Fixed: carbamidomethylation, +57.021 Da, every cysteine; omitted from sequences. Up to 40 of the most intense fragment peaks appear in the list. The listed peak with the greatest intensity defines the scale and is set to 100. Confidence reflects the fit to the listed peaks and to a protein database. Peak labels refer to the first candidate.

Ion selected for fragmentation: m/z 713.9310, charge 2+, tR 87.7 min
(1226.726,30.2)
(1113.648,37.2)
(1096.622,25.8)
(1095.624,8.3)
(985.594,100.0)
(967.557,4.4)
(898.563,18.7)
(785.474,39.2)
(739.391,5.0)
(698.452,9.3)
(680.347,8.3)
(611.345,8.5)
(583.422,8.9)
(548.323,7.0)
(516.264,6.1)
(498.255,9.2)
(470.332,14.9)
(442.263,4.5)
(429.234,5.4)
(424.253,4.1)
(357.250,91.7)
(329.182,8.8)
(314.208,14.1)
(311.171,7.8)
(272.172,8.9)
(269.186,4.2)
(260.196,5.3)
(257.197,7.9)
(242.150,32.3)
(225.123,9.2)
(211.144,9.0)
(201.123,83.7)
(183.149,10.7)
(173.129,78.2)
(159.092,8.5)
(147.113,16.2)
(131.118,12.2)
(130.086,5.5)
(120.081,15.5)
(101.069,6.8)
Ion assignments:
ion	m/z
y(1)+	147.113
y(2)+	260.196
y(3)+	357.250
y(4)+	470.332
y(5)+	583.422
y(6)+	698.452
y(7)+	785.474
y(8)+	898.563
y(9)+	985.594
y(10)+	1113.648
y(11)+	1226.726
b(2)+	201.123
b(3)+	314.208
b(4)+	442.263
y(1)-NH3+	130.086
y(10)-H2O+	1095.624
y(10)-NH3+	1096.622
y(10)-H2O++	548.323
b(4)-H2O+	424.253
a(2)+	173.129
int. LP-CO	183.149
int. LP	211.144
int. IQ	242.150
int. IQS-H2O	311.171
int. IQS	329.182
int. ISDL	429.234
Candidate: TVIQSISDLLPIK
Probability: 0.99
Close rivals: none
Mods: none
Formula: C65H115N15O20
Calculated monoisotopic mass: 1425.8443 Da
Intensity explained: 86%
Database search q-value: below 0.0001
Protein match: Exportin-T (SMACR_02296, A0A8S8ZLK7)
Taxon: Sordaria macrospora
Measured neutral mass: 1425.847 Da
Residues whose order the peaks leave open: T1-V2

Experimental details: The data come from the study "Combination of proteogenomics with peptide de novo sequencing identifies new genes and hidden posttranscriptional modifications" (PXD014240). The sample material stems from Sordaria macrospora. Peptides were produced with trypsin as the protease.